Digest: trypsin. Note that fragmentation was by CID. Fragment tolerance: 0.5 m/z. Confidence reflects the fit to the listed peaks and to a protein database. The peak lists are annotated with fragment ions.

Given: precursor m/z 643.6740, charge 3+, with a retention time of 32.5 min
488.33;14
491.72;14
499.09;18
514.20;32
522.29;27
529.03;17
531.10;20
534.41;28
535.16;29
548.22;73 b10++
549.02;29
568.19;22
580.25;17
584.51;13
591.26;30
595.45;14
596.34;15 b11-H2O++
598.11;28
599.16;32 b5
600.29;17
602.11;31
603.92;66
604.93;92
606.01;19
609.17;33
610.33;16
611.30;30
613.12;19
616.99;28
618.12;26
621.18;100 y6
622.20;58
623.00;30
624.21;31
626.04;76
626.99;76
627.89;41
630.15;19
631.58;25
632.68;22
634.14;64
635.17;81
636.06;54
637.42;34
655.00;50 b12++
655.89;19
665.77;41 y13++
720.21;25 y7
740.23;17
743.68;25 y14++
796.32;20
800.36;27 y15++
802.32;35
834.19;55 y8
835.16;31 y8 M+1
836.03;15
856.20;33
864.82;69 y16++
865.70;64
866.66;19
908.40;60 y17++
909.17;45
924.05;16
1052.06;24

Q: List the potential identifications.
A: ISEIRPGQDVNVTTNTGK, probability 0.99

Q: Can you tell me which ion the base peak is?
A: That's y6 at m/z 621.18, in other words the last 6 residues (TTNTGK), charge 1+.

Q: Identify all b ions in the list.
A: b5, b10 and b12.